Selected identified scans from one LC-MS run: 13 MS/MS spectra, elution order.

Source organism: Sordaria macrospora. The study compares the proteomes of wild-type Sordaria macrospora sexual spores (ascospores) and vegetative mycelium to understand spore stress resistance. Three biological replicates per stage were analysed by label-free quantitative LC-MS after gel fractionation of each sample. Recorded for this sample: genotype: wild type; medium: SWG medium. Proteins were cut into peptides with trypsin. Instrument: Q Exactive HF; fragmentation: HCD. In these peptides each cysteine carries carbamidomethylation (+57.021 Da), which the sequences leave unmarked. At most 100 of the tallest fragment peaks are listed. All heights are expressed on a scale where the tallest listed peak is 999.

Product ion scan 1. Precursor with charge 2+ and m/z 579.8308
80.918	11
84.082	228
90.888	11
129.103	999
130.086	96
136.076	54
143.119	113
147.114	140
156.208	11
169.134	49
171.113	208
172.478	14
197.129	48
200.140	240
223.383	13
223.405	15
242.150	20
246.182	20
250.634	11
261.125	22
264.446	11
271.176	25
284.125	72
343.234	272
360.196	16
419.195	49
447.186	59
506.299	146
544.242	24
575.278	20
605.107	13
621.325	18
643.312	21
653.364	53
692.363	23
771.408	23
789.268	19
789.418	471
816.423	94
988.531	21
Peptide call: VAAKPADYPVK, 0.99
Explained peaks: Imm-K-NH3 at 84.082, y1-H2O at 129.103, y1-NH3 at 130.086, Imm-Y at 136.076, a2 at 143.119, y1 at 147.114, int(PV-CO) at 169.134, b2 at 171.113, int(PV) at 197.129, int(AK) at 200.140, b3 at 242.150, y2 at 246.182, int(YP) at 261.125, int(AAK) at 271.176, int(PAD) at 284.125, y3 at 343.234, int(YPV) at 360.196, int(PADY) at 447.186, y4 at 506.299, int(PADYP) at 544.242, y5 at 621.325, int(PADYPV) at 643.312, b7 at 653.364, y6 at 692.363, y7-H2O at 771.408, y7 at 789.418, b8 at 816.423

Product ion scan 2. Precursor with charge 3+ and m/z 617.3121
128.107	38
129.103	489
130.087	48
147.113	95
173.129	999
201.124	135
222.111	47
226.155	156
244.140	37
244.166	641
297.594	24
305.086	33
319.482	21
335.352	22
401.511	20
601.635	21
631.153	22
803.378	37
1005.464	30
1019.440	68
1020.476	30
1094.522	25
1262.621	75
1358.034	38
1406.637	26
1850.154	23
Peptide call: SLDGSKPAYKEDDTVPK, 0.90
Explained peaks: y1-H2O at 129.103, y1-NH3 at 130.087, y1 at 147.113, a2 at 173.129, b2 at 201.124, y2-H2O at 226.155, y2 at 244.166, y7 at 803.378, y9 at 1094.522, y11 at 1262.621, b13 at 1406.637

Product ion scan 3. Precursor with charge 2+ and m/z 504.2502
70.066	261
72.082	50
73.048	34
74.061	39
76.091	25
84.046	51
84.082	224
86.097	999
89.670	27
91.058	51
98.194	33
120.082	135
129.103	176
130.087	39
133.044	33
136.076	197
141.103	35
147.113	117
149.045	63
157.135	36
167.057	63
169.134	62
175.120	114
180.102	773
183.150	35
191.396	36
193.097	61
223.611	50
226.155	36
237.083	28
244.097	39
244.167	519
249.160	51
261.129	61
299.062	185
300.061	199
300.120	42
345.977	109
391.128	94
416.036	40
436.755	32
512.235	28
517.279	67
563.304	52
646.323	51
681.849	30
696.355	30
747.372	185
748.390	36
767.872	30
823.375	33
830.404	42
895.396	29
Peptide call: LM[Oxidation]TECLPK, 0.99
Explained peaks: Imm-P at 70.066, Imm-T at 74.061, Imm-E-H2O at 84.046, Imm-K-NH3 at 84.082, Imm-L/I at 86.097, y1-H2O at 129.103, y1-NH3 at 130.087, Imm-C(cam) at 133.044, y1 at 147.113, y2-H2O at 226.155, y2 at 244.167, b2 at 261.129, int(TEC) at 391.128, y4 at 517.279, y5 at 646.323, y6 at 747.372, y7-CH4SO at 830.404

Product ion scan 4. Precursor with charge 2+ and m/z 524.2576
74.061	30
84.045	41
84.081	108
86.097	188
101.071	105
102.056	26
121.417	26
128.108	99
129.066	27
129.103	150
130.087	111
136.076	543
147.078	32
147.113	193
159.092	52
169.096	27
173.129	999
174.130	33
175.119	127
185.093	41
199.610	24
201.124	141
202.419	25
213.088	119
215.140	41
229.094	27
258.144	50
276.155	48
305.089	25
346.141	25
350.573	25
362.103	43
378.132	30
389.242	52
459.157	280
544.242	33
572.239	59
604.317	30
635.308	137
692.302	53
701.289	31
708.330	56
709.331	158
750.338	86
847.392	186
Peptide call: TVPDMDIEK, 0.99
Explained peaks: a1 at 74.061, Imm-E-H2O at 84.045, Imm-K-NH3 at 84.081, Imm-L/I at 86.097, Imm-E at 102.056, y1-H2O at 129.103, y1-NH3 at 130.087, y1 at 147.113, a2 at 173.129, a2 iso1 at 174.130, int(PD-CO) at 185.093, b2 at 201.124, int(PD) at 213.088, y2-H2O at 258.144, y2 at 276.155, int(DMD) at 362.103, y3 at 389.242, int(PDMD) at 459.157, b5 at 544.242, int(PDMDI) at 572.239, y5 at 635.308, y6 at 750.338, y7 at 847.392

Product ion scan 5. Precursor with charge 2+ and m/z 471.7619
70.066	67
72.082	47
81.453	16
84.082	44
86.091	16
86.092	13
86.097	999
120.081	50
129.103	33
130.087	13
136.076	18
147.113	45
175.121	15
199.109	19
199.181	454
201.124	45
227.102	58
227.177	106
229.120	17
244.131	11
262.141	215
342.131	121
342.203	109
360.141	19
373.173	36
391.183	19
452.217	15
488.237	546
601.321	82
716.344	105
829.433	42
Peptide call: LLDIPEDK, 0.99
Explained peaks: Imm-P at 70.066, Imm-K-NH3 at 84.082, Imm-L/I at 86.097, y1-H2O at 129.103, y1-NH3 at 130.087, y1 at 147.113, int(PE-CO) at 199.109, a2 at 199.181, int(LD-CO) at 201.124, int(PE) at 227.102, b2 at 227.177, int(LD) at 229.120, y2-H2O at 244.131, y2 at 262.141, int(PED) at 342.131, b3 at 342.203, y3-H2O at 373.173, y3 at 391.183, y4 at 488.237, y5 at 601.321, y6 at 716.344, y7 at 829.433

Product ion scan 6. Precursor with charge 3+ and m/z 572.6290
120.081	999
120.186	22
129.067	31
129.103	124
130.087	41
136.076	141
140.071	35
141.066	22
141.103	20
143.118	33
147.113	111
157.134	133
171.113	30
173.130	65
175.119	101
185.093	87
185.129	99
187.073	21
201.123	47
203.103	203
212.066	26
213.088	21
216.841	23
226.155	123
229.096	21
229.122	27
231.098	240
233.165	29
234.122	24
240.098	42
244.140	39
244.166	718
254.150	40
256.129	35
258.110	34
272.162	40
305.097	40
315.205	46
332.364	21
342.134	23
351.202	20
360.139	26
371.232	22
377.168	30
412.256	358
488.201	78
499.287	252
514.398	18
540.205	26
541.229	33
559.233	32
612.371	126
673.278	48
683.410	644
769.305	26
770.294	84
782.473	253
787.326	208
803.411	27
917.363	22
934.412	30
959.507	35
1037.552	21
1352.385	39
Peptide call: TEEQANNFVALSPAPK, 0.99
Explained peaks: Imm-F at 120.081, y1-H2O at 129.103, y1-NH3 at 130.087, int(VA-CO) at 143.118, y1 at 147.113, int(AL-CO) at 157.134, int(VA) at 171.113, int(LS-CO) at 173.130, int(SP) at 185.093, int(AL) at 185.129, int(LS) at 201.123, a2 at 203.103, b2-H2O at 213.088, y2-H2O at 226.155, b2 at 231.098, int(EQ-H2O) at 240.098, y2 at 244.166, int(ALS-H2O) at 254.150, int(SPA) at 256.129, int(EQ) at 258.110, int(ALS) at 272.162, y3 at 315.205, b3-H2O at 342.134, b3 at 360.139, int(VALS) at 371.232, y4 at 412.256, b4 at 488.201, y5 at 499.287, b5-H2O at 541.229, b5 at 559.233, y6 at 612.371, b6 at 673.278, y7 at 683.410, b7-H2O at 769.305, b7-NH3 at 770.294, y8 at 782.473, b7 at 787.326, b8-NH3 at 917.363

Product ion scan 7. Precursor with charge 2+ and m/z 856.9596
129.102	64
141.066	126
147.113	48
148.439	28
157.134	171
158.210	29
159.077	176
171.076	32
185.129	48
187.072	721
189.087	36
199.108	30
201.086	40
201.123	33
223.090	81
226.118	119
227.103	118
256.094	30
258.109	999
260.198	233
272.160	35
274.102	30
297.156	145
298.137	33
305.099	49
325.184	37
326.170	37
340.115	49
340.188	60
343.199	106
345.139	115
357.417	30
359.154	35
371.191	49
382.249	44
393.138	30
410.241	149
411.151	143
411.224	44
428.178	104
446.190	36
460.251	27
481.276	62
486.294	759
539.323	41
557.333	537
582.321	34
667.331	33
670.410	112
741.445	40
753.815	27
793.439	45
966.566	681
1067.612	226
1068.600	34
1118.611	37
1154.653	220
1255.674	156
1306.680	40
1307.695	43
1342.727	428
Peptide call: GEAISTSTPQAIAPELK, 0.99
Explained peaks: y1-H2O at 129.102, y1 at 147.113, int(AI-CO) at 157.134, a2 at 159.077, int(ST-H2O) at 171.076, int(AI) at 185.129, b2 at 187.072, int(ST) at 189.087, int(TP) at 199.108, int(EA) at 201.086, int(IS) at 201.123, int(PQ) at 226.118, int(PE) at 227.103, b3 at 258.109, y2 at 260.198, int(AIS) at 272.160, int(PQA) at 297.156, int(PEL) at 340.188, a4 at 343.199, b4 at 371.191, int(PQAI) at 410.241, int(IAPE) at 411.224, int(PQAIA) at 481.276, y4 at 486.294, y5-H2O at 539.323, y5 at 557.333, y6 at 670.410, y7 at 741.445, y9 at 966.566, y10 at 1067.612, y11 at 1154.653, b14-H2O at 1306.680, y13 at 1342.727

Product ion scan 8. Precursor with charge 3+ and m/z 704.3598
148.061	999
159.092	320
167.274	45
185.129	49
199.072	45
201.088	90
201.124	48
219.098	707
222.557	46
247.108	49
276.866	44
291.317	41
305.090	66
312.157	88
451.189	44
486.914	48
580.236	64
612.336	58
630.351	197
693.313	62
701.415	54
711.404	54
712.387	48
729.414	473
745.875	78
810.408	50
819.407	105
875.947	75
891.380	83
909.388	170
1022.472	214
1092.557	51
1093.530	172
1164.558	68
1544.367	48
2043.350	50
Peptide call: KTDLTAVPEHSELSELAAAE, 0.90
Explained peaks: y1 at 148.061, int(LA) at 185.129, y2-H2O at 201.088, int(LS) at 201.124, y2 at 219.098, int(PEHSE) at 580.236, b6-H2O at 612.336, b6 at 630.351, b7-H2O at 711.404, b7-NH3 at 712.387, b7 at 729.414, b14-H2O(2+) at 745.875, b15-H2O(2+) at 810.408, b15(2+) at 819.407, b16(2+) at 875.947

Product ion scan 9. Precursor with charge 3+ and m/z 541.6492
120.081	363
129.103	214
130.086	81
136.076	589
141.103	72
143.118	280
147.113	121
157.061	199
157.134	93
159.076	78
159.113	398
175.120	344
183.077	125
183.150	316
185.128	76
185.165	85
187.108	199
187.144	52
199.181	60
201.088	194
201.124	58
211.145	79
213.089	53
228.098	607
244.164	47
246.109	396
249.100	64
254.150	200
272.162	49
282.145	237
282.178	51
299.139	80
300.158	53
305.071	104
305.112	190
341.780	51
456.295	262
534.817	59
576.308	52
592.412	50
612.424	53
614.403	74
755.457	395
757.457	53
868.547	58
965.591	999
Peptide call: [Acetyl]-ASVSSALPIGNKPALR, 0.90
Explained peaks: y1 at 175.120, b2-H2O at 183.077, b2 at 201.088, int(SSA-H2O) at 228.098, int(SSA) at 246.109, a3 at 272.162, b3-H2O at 282.145, b3 at 300.158, y4 at 456.295, y7 at 755.457, y8 at 868.547, y9 at 965.591

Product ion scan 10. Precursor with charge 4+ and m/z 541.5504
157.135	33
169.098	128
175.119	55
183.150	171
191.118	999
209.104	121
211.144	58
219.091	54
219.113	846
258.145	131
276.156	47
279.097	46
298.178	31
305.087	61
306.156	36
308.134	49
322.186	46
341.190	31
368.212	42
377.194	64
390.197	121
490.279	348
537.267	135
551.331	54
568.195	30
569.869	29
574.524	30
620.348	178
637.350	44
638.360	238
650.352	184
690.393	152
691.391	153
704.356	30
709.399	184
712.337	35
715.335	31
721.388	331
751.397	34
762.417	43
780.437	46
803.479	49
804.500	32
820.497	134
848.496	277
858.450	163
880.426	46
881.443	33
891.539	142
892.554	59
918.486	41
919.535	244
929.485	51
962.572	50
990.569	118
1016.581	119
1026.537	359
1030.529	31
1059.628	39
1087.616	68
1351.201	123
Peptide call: FAAPSRPLSPLPAHALFNEK, 0.90
Explained peaks: int(AP) at 169.098, int(PL-CO) at 183.150, a2 at 191.118, int(AH) at 209.104, int(PL) at 211.144, b2 at 219.113, y2-H2O at 258.145, y2 at 276.156, int(PLS) at 298.178, int(PAH) at 306.156, int(HAL) at 322.186, int(PAHA) at 377.194, y3 at 390.197, int(PAHAL) at 490.279, y4 at 537.267, int(PSRPL) at 551.331, int(PAHALF) at 637.350, int(PSRPLS) at 638.360, y5 at 650.352, y6-NH3 at 704.356, y6 at 721.388, y7 at 858.450, y8 at 929.485, y9 at 1026.537

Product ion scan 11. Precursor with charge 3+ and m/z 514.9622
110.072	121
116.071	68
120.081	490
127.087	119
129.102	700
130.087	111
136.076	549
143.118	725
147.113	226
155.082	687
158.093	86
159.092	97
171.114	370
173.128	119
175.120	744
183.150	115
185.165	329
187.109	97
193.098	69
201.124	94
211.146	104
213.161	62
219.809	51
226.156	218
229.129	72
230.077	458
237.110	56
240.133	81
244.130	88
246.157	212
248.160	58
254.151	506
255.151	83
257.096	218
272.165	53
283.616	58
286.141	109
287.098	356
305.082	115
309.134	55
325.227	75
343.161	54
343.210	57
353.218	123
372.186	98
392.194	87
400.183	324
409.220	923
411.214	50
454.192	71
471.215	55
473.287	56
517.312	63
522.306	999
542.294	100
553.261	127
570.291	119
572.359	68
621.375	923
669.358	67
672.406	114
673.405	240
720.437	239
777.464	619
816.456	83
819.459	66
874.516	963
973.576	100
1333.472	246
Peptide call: AVNDGIVPGVVLYAR, 0.99
Explained peaks: int(PG-CO) at 127.087, Imm-Y at 136.076, a2 at 143.118, int(PG) at 155.082, y1-NH3 at 158.093, b2 at 171.114, y1 at 175.120, int(IV-CO) at 185.165, int(IV) at 213.161, y2-NH3 at 229.129, int(ND) at 230.077, y2 at 246.157, int(VPG) at 254.151, int(DGI) at 286.141, int(NDG) at 287.098, int(VPGV) at 353.218, a4 at 372.186, y3-NH3 at 392.194, b4 at 400.183, y3 at 409.220, y4 at 522.306, a6 at 542.294, b6-NH3 at 553.261, b6 at 570.291, y5 at 621.375, b7 at 669.358, y6 at 720.437, y7 at 777.464, y8 at 874.516

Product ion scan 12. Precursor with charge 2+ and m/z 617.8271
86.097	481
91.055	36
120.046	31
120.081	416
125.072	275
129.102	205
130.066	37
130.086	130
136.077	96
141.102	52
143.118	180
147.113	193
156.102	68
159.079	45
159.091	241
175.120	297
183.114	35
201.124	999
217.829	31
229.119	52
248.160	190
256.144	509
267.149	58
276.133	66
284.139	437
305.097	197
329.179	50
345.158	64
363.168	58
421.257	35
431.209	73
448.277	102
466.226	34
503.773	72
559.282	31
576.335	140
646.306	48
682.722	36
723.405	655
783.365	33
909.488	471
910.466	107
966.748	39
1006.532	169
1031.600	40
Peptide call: DIPWFQSITK, 0.99
Explained peaks: Imm-L/I at 86.097, Imm-F at 120.081, y1-H2O at 129.102, y1-NH3 at 130.086, y1 at 147.113, Imm-W at 159.091, a2 at 201.124, b2 at 229.119, y2 at 248.160, int(PW-CO) at 256.144, int(FQ) at 276.133, int(PW) at 284.139, int(FQS-H2O) at 345.158, int(FQS) at 363.168, int(PWF) at 431.209, y4 at 448.277, y8(2+) at 503.773, y5 at 576.335, y6 at 723.405, y7 at 909.488, y8 at 1006.532

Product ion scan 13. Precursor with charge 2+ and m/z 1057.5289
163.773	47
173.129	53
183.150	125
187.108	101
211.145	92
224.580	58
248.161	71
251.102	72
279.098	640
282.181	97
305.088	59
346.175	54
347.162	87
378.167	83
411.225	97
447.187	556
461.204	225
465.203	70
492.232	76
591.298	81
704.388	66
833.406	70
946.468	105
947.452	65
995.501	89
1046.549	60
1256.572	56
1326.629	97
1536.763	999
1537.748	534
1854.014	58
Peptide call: YDVSIPLAEMYQLVEDTK, 0.99
Explained peaks: int(IP-CO) at 183.150, int(VS) at 187.108, int(IP) at 211.145, y2 at 248.161, a2 at 251.102, b2 at 279.098, int(PLA) at 282.181, b3 at 378.167, int(PLAE) at 411.225, b4-H2O at 447.187, b4 at 465.203, y4 at 492.232, y5 at 591.298, y6 at 704.388, y8 at 995.501, y11 at 1326.629, y13 at 1536.763